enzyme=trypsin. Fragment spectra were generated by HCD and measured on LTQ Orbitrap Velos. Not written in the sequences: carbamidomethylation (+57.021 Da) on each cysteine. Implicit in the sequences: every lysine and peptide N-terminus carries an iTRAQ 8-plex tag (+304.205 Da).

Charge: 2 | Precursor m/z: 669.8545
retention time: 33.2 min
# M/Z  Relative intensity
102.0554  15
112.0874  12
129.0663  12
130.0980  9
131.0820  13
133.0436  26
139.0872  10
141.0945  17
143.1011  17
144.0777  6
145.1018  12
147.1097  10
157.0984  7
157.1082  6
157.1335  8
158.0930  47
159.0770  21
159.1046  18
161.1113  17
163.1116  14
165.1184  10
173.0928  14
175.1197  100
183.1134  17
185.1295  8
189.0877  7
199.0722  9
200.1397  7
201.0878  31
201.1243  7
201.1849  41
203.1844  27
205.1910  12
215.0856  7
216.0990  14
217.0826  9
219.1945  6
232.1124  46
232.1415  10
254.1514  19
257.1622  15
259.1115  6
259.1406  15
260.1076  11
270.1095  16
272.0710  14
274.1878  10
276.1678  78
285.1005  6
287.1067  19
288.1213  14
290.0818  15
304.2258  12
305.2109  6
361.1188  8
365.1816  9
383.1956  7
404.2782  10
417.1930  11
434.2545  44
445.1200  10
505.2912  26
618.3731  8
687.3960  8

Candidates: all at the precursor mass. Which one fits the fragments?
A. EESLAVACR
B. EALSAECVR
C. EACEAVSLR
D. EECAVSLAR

Answer: B, EALSAECVR.

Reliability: 99%
Assigned peaks: 102.0554 (imm. E), 112.0874 (imm. R-NH3), 133.0436 (imm. C(cam)), 157.1082 (y1-H2O), 158.0930 (y1-NH3), 175.1197 (y1), 257.1622 (y2-NH3), 270.1095 (internal SAE-H2O), 274.1878 (y2), 288.1213 (internal SAE), 305.2109 (cleaved tag), 361.1188 (internal AEC), 417.1930 (y3-NH3), 434.2545 (b1), 505.2912 (b2), 618.3731 (b3), 687.3960 (b4-H2O)